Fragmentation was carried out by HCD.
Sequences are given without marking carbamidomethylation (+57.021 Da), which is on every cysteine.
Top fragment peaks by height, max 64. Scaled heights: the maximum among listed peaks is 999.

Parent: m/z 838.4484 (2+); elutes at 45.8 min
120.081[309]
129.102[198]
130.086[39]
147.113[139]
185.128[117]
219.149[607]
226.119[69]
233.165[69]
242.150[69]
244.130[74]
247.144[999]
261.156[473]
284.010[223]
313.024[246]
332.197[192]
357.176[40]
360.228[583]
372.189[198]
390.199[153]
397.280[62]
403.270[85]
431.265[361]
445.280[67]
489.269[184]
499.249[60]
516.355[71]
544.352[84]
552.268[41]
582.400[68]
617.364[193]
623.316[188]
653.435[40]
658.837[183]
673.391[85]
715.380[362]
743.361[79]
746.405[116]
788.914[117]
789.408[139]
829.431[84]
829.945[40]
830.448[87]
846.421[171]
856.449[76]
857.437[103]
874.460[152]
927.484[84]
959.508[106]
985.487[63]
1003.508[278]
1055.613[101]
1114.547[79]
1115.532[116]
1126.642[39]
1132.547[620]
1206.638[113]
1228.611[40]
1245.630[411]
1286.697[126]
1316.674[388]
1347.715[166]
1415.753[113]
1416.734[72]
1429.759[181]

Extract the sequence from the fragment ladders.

Precursor: m/z 838.4484; charge: 2+; neutral mass: 1674.882 Da.

The y-ion series, read from the C-terminus, with a start of 19.018 (water plus a proton):
y1 147.113: +128.095 = K
y2 261.156: +114.043 = N
y3 390.199: +129.043 = E
y4 489.269: +99.070 = V
y5 617.364: +128.095 = K
y6 746.405: +129.041 = E
y7 874.460: +128.055 = Q
y8 1003.508: +129.048 = E
y9 1132.547: +129.039 = E
y10 1245.630: +113.083 = L/I
y11 1316.674: +71.044 = A
y12 1429.759: +113.085 = L/I
Intact peptide (MH+) less the final y ion: 246.13 = possibly F + V

b ions read from the N-terminal end; the starting point is a proton (1.007):
b2 247.144: +246.137 = possibly F + V
b3 360.228: +113.084 = L/I
b4 431.265: +71.037 = A
b5 544.352: +113.087 = L/I
b6 673.391: +129.039 = E
b? 1286.697: +613.306 = an unassigned stretch
b? 1415.753: +129.056 = E
How far from the last b ion to MH+ minus water? 242.13 = possibly E + L/I, or K + N

Result: <gap 246.137>LALEEQEKVENK, incomplete where a mass is shown. L = Leu or Ile.

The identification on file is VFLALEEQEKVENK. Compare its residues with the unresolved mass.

246.137 = VF (calculated 246.137)
Calculated mass 1674.883 Da; observed 1674.882 Da.

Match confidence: 99%
Labelled peaks: F immonium (120.081), y(1)-18 (129.102), y(1)-17 (130.086), y(1) (147.113), internal-LA (185.128), a(2) (219.149), y(2)-17 (244.130), b(2) (247.144), y(2) (261.156), internal-FLA (332.197), b(3) (360.228), y(3)-18 (372.189), y(3) (390.199), a(4) (403.270), b(4) (431.265), internal-FLAL (445.280), y(4) (489.269), a(5) (516.355), b(5) (544.352), y(5) (617.364), y(10)(2+) (623.316), y(11)(2+) (658.837), b(6) (673.391), y(12)(2+) (715.380), y(6) (746.405), y(13)(2+) (788.914), y(13)(2+) iso1 (789.408), precursor-18(2+) (829.431), precursor-17(2+) (829.945), y(7)-18 (856.449), y(7)-17 (857.437), y(7) (874.460), y(8)-18 (985.487), y(8) (1003.508), y(9)-18 (1114.547), y(9)-17 (1115.532), y(9) (1132.547), y(10)-17 (1228.611), y(10) (1245.630), b(11) (1286.697), y(11) (1316.674), b(12) (1415.753), y(12) (1429.759)